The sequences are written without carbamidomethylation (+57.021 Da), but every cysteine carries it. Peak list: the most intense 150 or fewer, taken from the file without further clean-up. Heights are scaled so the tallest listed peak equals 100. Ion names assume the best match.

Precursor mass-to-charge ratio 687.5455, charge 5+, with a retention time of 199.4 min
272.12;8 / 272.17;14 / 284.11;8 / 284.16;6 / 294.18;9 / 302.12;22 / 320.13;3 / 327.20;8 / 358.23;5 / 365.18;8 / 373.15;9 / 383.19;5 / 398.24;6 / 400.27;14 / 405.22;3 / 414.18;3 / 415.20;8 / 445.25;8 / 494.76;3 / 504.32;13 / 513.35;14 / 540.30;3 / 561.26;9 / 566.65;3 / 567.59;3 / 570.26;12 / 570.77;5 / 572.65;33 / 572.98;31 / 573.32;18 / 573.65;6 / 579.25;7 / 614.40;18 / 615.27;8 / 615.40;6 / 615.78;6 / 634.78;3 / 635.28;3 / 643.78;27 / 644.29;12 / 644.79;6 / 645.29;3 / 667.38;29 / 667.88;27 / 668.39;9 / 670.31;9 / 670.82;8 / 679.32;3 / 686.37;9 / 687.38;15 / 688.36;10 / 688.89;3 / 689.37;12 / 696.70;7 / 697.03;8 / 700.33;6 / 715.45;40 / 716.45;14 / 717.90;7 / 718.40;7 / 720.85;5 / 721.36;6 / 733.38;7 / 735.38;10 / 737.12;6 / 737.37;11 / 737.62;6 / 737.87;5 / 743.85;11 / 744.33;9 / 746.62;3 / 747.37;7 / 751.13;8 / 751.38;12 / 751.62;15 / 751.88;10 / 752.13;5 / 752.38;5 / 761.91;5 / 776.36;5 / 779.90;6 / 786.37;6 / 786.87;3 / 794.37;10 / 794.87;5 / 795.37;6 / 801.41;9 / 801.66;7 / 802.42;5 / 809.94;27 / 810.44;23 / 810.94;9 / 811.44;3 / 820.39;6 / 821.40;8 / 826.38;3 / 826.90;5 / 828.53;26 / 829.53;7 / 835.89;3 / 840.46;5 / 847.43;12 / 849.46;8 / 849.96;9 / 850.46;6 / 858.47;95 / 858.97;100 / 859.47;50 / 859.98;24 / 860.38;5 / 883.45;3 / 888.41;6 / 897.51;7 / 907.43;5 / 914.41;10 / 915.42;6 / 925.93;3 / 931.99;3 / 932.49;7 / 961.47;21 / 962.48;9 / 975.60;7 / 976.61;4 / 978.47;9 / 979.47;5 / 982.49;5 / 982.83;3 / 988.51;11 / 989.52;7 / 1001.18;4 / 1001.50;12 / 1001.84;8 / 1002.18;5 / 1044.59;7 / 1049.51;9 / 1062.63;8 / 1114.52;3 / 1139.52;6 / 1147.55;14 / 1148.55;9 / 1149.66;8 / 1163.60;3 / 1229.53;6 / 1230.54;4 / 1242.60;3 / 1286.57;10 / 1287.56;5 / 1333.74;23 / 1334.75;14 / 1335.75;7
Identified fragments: y2+ +PR at 272.17, y3+ +K at 400.27, y4+ +L at 513.35, y5+ +T at 614.40, y6+ +T at 715.45, y6++ at 358.23, y7+ +L at 828.53, y8+ +F at 975.60, y9+ +S at 1062.63, y10+ +S at 1149.66, y12+ +PS at 1333.74, y12++ at 667.38, y12+++ at 445.25, y13++ +T at 717.90, y15++ +PS at 809.94, y15+++ at 540.30, y16++ +P at 858.47, y16+++ at 572.65, y17++ +M(+15.99) at 931.99, y19+++ +PQ at 696.70, y21++ +HT at 1163.60, y28+++ at 1001.18, b3+ +MTS at 320.13, b15++ at 786.37, y16-H2O++ at 849.46, y16-NH3++ at 849.96, b3-H2O+ at 302.12, b4-H2O+ at 415.20, internal PSS at 272.12, internal PQM(+15.99) at 373.15, internal PPST at 383.19, y16+++ 13C at 572.98, y16+++ 13C2 at 573.32, y16+++ 13C3 at 573.65, y5+ 13C at 615.40, y12++ 13C at 667.88, y12++ 13C2 at 668.39, y19+++ 13C at 697.03, y6+ 13C at 716.45, y13++ 13C at 718.40, b15++ 13C at 786.87, y15++ 13C at 810.44, y7+ 13C at 829.53, y16-NH3++ 13C at 850.46, y16++ 13C at 858.97, y16++ 13C2 at 859.47, y16++ 13C3 at 859.98, y17++ 13C at 932.49, y8+ 13C at 976.61, y12+ 13C at 1334.75, y12+ 13C2 at 1335.75
Likeliest peptide: MTSIGPAESHPHTPQM(+15.99)PPSTPSSSFLTTLKPR
ID confidence: 99%
Close rivals: -
Calculated mass: 3432.6806 Da
Protein match: Gamma-interferon-inducible protein 16 (IFI16, Q16666)
Neutral mass: 3432.691 Da

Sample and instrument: The sample was prepared from Homo sapiens. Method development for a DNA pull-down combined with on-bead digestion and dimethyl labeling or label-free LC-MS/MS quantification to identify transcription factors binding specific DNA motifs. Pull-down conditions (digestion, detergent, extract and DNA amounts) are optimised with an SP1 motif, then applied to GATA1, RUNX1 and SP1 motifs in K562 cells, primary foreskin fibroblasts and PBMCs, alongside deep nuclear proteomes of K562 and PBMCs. Conditions of this sample: material: peripheral blood mononuclear cell nuclear extract; treatment: none (nuclear proteome); extract: nuclear extract, FASP digest; method: label-free, SAX fractionation; fraction: SAX pH 11. MS/MS fragmentation: HCD.